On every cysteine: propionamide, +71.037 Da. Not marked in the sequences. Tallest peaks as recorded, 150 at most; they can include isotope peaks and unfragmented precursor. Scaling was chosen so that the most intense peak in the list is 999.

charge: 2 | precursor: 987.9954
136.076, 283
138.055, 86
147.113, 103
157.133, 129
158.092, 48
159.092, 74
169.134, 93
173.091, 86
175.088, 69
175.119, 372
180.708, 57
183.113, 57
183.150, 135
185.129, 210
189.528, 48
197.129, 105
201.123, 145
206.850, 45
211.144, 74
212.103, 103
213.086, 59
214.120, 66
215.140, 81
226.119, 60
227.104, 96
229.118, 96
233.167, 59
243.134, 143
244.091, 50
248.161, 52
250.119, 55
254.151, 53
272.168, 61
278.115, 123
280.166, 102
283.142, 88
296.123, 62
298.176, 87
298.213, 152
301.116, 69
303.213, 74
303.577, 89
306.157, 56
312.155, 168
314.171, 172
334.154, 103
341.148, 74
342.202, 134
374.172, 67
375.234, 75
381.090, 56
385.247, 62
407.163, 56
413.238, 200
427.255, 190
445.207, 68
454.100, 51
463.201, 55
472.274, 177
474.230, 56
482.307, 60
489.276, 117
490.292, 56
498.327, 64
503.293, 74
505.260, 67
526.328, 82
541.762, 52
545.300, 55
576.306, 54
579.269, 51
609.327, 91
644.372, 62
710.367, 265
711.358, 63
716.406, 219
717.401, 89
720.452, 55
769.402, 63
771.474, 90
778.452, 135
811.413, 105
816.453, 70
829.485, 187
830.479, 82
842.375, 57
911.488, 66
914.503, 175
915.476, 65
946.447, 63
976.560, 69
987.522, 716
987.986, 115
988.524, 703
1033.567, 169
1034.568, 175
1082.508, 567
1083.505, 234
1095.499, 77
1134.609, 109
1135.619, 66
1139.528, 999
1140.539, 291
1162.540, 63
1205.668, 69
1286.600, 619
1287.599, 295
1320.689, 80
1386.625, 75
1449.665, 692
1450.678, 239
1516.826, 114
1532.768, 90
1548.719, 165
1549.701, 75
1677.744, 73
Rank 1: LALEVYFGPCTPYQFR
Probability: 0.99
Mods: only the fixed ones | Chemical formula: C94H135N21O24S | Mass error: +2.7 ppm | Intensity explained: 42% | Organism: Bos taurus | Neutral mass: 1973.976 Da
Peaks accounted for:
1139.528  y9
1449.665  y11
1286.600  y10
1082.508  y8
175.119  y1
1287.599  y10 iso1
1140.539  y9 iso1
136.076  Y immonium
710.367  y5
1450.678  y11 iso1
1083.505  y8 iso1
185.129  b2
413.238  int. ALEV
427.255  b4
314.171  int. ALE
1548.719  y12
298.213  b3
342.202  int. LEV
157.133  a2
811.413  y6
526.328  b5
498.327  a5
541.762  y8++
158.092  y1-NH3

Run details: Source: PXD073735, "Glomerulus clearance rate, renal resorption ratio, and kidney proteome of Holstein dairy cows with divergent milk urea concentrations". Organism of origin: Bos taurus. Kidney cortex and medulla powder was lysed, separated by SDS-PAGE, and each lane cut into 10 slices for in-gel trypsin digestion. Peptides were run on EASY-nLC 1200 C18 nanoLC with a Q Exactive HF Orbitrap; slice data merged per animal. The digest was prepared with trypsin. Instrument for these spectra: Q Exactive HF.